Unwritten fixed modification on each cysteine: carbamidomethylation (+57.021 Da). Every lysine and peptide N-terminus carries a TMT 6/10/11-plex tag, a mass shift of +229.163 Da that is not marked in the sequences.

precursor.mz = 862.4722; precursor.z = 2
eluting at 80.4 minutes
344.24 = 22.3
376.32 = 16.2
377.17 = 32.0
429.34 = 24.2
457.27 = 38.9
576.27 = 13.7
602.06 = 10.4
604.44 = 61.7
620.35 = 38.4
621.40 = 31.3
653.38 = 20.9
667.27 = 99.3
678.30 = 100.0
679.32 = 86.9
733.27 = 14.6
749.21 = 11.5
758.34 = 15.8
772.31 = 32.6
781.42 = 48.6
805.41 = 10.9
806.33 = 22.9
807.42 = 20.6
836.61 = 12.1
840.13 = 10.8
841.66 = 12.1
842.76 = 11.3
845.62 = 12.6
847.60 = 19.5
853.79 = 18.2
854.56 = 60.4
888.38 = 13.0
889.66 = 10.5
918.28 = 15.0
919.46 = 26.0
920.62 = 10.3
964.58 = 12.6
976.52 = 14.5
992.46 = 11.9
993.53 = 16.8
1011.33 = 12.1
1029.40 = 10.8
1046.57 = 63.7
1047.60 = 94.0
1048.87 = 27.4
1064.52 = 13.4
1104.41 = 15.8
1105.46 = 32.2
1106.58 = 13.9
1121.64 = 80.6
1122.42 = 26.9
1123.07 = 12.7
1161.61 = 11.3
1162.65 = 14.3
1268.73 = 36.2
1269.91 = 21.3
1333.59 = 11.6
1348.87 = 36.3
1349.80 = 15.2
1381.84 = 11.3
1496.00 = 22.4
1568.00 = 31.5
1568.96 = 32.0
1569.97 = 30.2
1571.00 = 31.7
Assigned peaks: 377.17 b1; 678.30 b3; 749.21 b4; 836.61 b5; 853.79 precursor-H2O++; 888.38 y8; 992.46 b7; 1046.57 y10; 1161.61 y11
Best hit: FWDASGVALRPLY - very high
Modified residues: only the fixed ones | Formula: C80[13C]4H123N18[15N]O20 | Theoretical neutral mass: 1722.9296 Da | Precursor error: +0.1 ppm | Explained intensity: 15% | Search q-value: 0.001 | Source protein: Lethal(2) giant larvae protein homolog 1 (LLGL1, Q15334) | Position in protein: 459-471 | Precursor neutral mass: 1722.930 Da | Peptide ends: one end was not made by the enzyme | Order not shown by the fragments: G6-V7, A8-Y13

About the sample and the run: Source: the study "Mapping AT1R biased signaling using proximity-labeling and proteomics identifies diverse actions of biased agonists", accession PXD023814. The sample was obtained from Homo sapiens. Sample conditions: material: cells (streptavidin-enriched proximity-labeled proteins); genotype: doxycycline-inducible AT1R-APEX overexpression; extract: biotin-streptavidin enrichment; method: TMT multiplexed labeling, Orbitrap. The peptides result from digestion with trypsin. Fragmentation used: CID. Fragments were measured at unit resolution, so match them within 0.5 m/z.